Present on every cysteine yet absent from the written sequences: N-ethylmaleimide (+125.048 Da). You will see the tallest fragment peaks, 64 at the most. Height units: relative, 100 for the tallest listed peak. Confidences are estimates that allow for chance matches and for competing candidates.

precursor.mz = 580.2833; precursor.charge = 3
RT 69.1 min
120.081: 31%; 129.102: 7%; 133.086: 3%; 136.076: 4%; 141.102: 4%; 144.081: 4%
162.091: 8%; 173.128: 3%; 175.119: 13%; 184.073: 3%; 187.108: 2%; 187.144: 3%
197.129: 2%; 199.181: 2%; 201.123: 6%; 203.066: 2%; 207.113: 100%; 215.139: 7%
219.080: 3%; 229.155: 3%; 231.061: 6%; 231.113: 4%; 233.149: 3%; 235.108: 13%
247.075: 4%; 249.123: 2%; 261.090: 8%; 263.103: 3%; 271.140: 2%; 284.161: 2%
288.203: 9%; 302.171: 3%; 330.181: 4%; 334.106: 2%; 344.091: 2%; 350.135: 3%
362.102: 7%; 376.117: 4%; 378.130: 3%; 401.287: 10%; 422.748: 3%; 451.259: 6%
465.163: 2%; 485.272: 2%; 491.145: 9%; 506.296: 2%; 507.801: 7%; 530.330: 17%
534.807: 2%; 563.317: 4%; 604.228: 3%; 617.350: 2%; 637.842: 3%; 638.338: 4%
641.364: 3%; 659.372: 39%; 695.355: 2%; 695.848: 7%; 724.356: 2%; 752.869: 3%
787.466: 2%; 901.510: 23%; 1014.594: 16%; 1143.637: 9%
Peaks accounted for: 175.119 y1, 288.203 y2, 401.287 y3, 530.330 y4, 659.372 y5, 901.510 y6, 451.259 y6++, 1014.594 y7, 507.801 y7++, 1143.637 y8, 637.842 y9++, 695.355 y10++, 752.869 y11++, 235.108 b2, 350.135 b3, 465.163 b4, 641.364 y5-H2O, 563.317 y8-H2O++, 207.113 a2, 203.066 DD-CO internal, 219.080 DM-CO internal, 231.061 DD internal, 247.075 DM internal, 261.090 ME internal, 263.103 FD internal, 362.102 DDM internal, 376.117 DME internal, 378.130 FDD internal, 485.272 ELK(gg) internal, 491.145 DDME internal, 120.081 F immonium, 638.338 y9++ M+1
Ranked matches: {"SFDDMELK(gg)EELLR": "almost certain"}
Elemental formula: C74H119N19O27S
Calculated monoisotopic mass: 1737.8244 Da
Mass error: +2.1 ppm
Share of listed intensity explained: 77%
Backbone bonds with an ion: 11 of 12
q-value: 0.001
Neutral mass: 1737.828 Da
Residues whose order the peaks leave open: S1-F2

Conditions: The analysed material came from Caenorhabditis elegans. Conditions of this sample: material: whole worms; genotype: wild type; time: day 5 of adulthood; extract: diGly (K-ε-GG) peptide enrichment; treatment: rpn-6 RNAi. Enzyme: trypsin. The fragmentation method was HCD, and the measurements were made on Q Exactive HF.